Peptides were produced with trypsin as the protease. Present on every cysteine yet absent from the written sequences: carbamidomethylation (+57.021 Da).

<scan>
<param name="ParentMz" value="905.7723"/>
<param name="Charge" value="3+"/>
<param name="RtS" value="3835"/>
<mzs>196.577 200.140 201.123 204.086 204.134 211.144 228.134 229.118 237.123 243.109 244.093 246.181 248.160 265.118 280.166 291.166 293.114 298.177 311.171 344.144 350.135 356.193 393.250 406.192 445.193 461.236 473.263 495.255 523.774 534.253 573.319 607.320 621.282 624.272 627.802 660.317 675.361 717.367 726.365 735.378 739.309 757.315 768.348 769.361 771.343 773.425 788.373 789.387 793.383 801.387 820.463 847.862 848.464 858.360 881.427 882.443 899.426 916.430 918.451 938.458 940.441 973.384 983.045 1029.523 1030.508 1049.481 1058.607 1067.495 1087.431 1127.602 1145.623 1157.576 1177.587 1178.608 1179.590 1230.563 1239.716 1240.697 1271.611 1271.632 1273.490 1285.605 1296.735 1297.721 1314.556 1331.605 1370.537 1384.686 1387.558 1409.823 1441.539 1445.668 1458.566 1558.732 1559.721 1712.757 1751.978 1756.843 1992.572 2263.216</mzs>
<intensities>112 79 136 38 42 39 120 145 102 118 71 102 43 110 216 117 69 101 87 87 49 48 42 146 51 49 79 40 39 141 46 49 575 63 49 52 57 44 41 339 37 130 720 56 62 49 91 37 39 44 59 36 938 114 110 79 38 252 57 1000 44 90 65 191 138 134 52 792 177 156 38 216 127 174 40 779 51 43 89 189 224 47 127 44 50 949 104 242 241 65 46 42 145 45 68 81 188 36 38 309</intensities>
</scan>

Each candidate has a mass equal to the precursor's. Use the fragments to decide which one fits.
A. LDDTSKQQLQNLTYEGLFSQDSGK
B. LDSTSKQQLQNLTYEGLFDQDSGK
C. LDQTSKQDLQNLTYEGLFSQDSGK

LDDTSKQQLQNLTYEGLFSQDSGK, listed as A.

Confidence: very high
Identified fragments: 200.14 -> int NL-CO; 201.12 -> a2; 204.13 -> y2; 228.13 -> int NL; 229.12 -> b2; 237.12 -> int TY-CO; 243.11 -> int QN; 244.09 -> int QD; 265.12 -> int TY; 291.17 -> y3; 293.11 -> int YE; 344.14 -> b3; 350.14 -> int YEG; 356.19 -> int LQN; 406.19 -> y4; 445.19 -> b4; 534.25 -> y5; 621.28 -> y6; 627.80 -> b11-NH3++; 660.32 -> b6; 768.35 -> y7; 771.34 -> b7-NH3; 788.37 -> b7; 881.43 -> y8; 916.43 -> b8; 938.46 -> y9; 1029.52 -> b9; 1049.48 -> y10-H2O; 1067.50 -> y10; 1157.58 -> b10; 1177.59 -> y21-H2O++; 1230.56 -> y11; 1271.63 -> b11; 1331.61 -> y12; 1384.69 -> b12; 1558.73 -> y14